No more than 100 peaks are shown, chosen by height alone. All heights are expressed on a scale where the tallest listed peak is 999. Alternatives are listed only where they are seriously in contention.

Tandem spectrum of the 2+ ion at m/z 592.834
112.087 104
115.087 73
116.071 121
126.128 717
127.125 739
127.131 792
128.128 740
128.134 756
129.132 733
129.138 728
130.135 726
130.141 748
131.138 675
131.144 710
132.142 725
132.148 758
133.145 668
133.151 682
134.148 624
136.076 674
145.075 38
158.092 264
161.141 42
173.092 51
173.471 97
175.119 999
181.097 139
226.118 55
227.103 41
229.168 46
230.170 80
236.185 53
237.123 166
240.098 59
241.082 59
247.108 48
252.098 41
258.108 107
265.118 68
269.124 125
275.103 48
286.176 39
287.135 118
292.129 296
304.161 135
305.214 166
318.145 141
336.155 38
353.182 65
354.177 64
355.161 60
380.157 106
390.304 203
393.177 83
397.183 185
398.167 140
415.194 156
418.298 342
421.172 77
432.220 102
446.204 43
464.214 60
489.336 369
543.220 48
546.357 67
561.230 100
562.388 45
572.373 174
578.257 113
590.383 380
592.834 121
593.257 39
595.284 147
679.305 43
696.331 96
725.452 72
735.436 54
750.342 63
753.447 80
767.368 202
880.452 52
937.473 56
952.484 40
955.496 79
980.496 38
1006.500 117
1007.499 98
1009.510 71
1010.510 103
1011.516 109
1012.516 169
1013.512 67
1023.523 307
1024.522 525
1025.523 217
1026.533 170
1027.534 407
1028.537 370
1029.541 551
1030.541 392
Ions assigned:
  175.12 y1
  136.08 imm. Y
  590.38 b3
  489.34 b2
  418.30 b1
  158.09 y1-NH3
  390.30 a1
  767.37 y6
  572.37 b3-H2O
  305.21 cleaved tag
  415.19 y3-NH3
  595.28 y4
  318.15 ATY-H2O internal
  304.16 y2
  592.83 precursor++
  287.14 y2-NH3
  578.26 y4-NH3
  112.09 imm. R-NH3
  432.22 y3
  696.33 y5
  393.18 TYQ internal
  753.45 b4
  421.17 YQE internal
  725.45 a4
  750.34 y6-NH3
  464.21 ATYQ internal
  735.44 b4-H2O
  562.39 a3
  679.31 y5-NH3
  336.16 ATY internal
Putative peptide: (itraq8)-IATYQER
Confidence: 99%
Modified residues: an iTRAQ 8-plex tag on the N-terminus; Elemental formula: C45[13C]7H85N14[15N]O16; Intensity explained: 24%; Bond coverage: 6 of 6; Measured neutral mass: 1183.653 Da

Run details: The specimen is from Saccharomyces cerevisiae. Digestion enzyme: trypsin. Ions fragmented via HCD.